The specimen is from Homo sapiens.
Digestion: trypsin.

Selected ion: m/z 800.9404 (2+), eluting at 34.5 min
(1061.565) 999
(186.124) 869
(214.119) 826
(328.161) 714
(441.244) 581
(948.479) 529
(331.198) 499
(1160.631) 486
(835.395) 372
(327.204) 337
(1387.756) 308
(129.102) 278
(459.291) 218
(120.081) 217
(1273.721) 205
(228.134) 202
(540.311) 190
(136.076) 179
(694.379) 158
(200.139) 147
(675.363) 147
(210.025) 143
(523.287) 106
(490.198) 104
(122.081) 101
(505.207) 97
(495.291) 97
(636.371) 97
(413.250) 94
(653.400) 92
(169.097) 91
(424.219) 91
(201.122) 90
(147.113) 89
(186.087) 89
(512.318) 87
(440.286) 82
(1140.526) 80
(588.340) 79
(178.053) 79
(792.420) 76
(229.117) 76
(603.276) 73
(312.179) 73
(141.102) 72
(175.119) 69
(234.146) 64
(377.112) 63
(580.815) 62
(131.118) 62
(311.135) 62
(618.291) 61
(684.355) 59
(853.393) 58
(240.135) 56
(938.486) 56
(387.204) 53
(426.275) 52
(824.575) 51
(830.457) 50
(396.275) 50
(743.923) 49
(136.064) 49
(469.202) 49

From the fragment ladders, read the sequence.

Since the precursor at m/z 800.9404 has charge 2+, its neutral mass is 1599.866 Da.

y ions: C-terminus first, starting mass water plus a proton (19.018):
y1 147.113: +128.095 = K
y2 234.146: +87.033 = S
y3 331.198: +97.052 = P
y4 459.291: +128.093 = K
y5 588.340: +129.049 = E
y6 675.363: +87.023 = S
y7 835.395: +160.032 = C(+57.02)
y8 948.479: +113.084 = L/I
y9 1061.565: +113.086 = L/I
y10 1160.631: +99.066 = V
y11 1273.721: +113.090 = L/I
y12 1387.756: +114.035 = N
End of the y ladder to MH+: 213.12 = a gap, perhaps G + R, or N + V

The b series goes from the N-terminus, and its starting value is a proton (1.007):
b2 214.119: +213.112 = a gap, perhaps G + R, or N + V
b3 328.161: +114.042 = N
b4 441.244: +113.083 = L/I
b5 540.311: +99.067 = V
b6 653.400: +113.089 = L/I

So far the sequence reads {213.112}NLVLLC[+57.0215]SEKPSK, with masses in place of the unread parts. Each L may be isoleucine.

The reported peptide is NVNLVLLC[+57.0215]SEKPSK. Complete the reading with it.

NV accounts for the 213.112 gap (calc. 213.111).
Whole peptide: calculated 1599.865 Da, measured 1599.866.

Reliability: confident, 99%
Assignments:
y1-H2O	129.10
y1	147.11
a2	186.12
int. NL-CO	200.14
b2	214.12
int. NL	228.13
y2	234.15
b3-NH3	311.14
int. VNL	327.20
b3	328.16
y3	331.20
int. C[+57.0215]SE	377.11
int. LLC[+57.0215]	387.20
a4	413.25
b4-NH3	424.22
int. NLVL	440.29
b4	441.24
y4	459.29
int. LC[+57.0215]SE	490.20
int. C[+57.0215]SEK	505.21
a5	512.32
b5-NH3	523.29
b5	540.31
y10 2+	580.82
y5	588.34
b6-NH3	636.37
b6	653.40
y6	675.36
y12 2+	694.38
y13 2+	743.92
precursor-NH3 2+	792.42
y7	835.40
y8	948.48
y9	1061.57
y10	1160.63
y11	1273.72
y12	1387.76